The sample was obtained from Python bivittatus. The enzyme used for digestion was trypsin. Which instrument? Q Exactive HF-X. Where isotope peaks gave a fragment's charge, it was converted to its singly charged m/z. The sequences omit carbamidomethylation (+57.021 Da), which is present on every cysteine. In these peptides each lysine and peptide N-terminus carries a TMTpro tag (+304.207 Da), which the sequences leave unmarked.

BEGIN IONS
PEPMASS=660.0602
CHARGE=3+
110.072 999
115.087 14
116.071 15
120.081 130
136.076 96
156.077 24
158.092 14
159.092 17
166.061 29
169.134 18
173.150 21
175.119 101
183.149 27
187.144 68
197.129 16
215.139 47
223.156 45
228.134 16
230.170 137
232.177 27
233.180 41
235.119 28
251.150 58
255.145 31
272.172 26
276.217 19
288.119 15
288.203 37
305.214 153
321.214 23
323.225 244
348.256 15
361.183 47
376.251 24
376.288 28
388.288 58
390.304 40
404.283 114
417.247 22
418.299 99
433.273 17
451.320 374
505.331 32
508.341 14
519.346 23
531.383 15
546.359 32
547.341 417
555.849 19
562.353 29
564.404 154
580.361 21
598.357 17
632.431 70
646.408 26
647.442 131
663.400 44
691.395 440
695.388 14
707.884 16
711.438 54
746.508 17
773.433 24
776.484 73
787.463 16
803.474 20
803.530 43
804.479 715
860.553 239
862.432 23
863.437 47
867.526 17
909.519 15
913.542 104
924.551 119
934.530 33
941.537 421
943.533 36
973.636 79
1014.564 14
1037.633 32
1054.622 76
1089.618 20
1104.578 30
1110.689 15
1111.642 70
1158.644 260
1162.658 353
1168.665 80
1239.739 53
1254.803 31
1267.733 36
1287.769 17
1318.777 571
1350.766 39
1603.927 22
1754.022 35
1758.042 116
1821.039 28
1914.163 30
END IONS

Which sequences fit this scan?
1. VTGEIHIGGVM(+15.99)LK (99%)

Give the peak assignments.
110.07 immonium H; 804.48 b5; 691.40 b4; 941.54 b6; 451.32 y1; 860.55 y6-CH4SO; 564.40 y2; 305.21 tag ion; 647.44 y3-CH4SO; 924.55 y6; 404.28 b1; 913.54 a6; 1168.67 b9; 973.64 y7-CH4SO; 1054.62 b7; 776.48 a5; 1111.64 b8; 251.15 internal IH; 711.44 y3; 1239.74 a10; 223.16 internal IH-CO; 663.40 a4; 803.53 y5-CH4SO; 1350.77 b11-CH4SO; 1267.73 b10; 1037.63 y7; 505.33 b2; 562.35 b3; 376.29 a1; 746.51 y4-CH4SO; 1287.77 y9; 867.53 y5; 228.13 internal IGG; 707.88 b11++; 288.12 internal TGE; 1110.69 y8-CH4SO

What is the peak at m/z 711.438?
m/z: 711.438 | Ion: y3 | Description: the last 3 residues (MLK), charge 1+

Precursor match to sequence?
theoretical_mz=660.0599; error=+0.5 ppm.

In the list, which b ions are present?
b1, b2, b3, b4, b5, b6, b7, b8, b9, b10 and b11.

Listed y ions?
y1, y2, y3, y5, y6, y7 and y9.